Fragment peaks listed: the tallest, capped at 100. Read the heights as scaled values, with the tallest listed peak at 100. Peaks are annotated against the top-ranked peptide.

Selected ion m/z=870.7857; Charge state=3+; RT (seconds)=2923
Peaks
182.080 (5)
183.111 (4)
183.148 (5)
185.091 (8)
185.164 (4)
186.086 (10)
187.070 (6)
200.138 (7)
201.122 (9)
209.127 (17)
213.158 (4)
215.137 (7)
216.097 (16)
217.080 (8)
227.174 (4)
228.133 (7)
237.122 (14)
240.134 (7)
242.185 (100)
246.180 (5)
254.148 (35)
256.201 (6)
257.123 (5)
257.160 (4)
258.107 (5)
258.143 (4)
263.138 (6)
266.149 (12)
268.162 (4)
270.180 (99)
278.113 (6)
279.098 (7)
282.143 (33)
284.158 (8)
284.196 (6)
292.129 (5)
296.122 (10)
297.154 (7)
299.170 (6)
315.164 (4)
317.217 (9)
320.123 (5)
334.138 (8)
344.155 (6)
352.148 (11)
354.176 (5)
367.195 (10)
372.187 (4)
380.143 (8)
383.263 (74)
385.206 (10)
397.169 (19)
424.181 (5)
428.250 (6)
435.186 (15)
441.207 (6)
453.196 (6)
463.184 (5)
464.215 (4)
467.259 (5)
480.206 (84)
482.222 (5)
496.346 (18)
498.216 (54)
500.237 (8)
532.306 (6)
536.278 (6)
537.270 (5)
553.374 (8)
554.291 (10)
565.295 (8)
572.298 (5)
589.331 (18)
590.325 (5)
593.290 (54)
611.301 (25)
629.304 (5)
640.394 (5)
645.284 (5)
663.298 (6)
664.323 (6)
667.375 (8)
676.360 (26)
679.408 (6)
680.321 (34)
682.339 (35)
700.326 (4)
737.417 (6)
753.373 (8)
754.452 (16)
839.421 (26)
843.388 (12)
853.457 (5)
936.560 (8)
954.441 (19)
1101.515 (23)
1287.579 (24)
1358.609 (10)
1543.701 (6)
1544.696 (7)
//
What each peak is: y2 +VK at 246.180; y3 +A at 317.217; y5 +SQ at 532.306; y6 +G at 589.331; y7 +S at 676.360; y8 +Y at 839.421; y9 +D at 954.441; y10 +F at 1101.515; y12 +GE at 1287.579; y13 +A at 1358.609; y15 +GQ at 1543.701; b2 +(cam)-VL at 270.180; b3 +I at 383.263; b4 +L at 496.346; b6 +GS at 640.394; y4-NH3 at 428.250; y5-NH3 2+ at 258.143; y6-NH3 at 572.298; b7-H2O at 679.408; a2 at 242.185; int. GGL at 228.133; int. GQA at 257.123; int. AGE at 258.107; int. ILG at 284.196; int. IGQ at 299.170; int. LGSG at 315.164; int. GEF at 334.138; int. GSQA at 344.155; y15 M+1 at 1544.696
Putative IDs:
#1 (cam)-VLILGSGGLSIGQAGEFDYSGSQAVK (0.75)

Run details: The digestion used trypsin. The spectra were recorded with HCD fragmentation.